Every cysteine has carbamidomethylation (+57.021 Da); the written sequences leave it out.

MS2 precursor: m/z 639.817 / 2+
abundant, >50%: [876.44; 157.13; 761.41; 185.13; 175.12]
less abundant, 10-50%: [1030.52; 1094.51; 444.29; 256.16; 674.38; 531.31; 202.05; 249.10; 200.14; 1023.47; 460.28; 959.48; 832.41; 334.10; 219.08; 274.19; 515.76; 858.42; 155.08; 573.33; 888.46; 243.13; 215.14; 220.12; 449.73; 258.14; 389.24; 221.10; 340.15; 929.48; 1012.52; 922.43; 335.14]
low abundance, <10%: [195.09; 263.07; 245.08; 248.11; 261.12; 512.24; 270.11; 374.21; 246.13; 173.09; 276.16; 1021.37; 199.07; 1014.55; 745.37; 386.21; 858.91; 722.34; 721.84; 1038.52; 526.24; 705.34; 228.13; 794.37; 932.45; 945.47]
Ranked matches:
1. AIAM(ox)DSTEGLVR (0.90)
Modified residues: oxidation on M4
Formula: C52H91N15O20S
Theoretical neutral mass: 1277.6286 Da
Cleavages seen: 9 of 11
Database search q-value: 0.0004
Order not fixed by the main ion series: A1-I2, G9-L10
Ions assigned:
mz,ion
175.12,y1
274.19,y2
444.29,y4
573.33,y5
674.38,y6
761.41,y7
876.44,y8
1023.47,y9
512.24,y9++
1094.51,y10
185.13,b2
256.16,b3
959.48,y9-CH4SO
1030.52,y10-CH4SO
157.13,a2
219.08,internal AM(ox)
263.07,internal M(ox)D
334.10,internal AM(ox)D

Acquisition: Protein cleavage by trypsin. Instrument for these spectra: Q Exactive.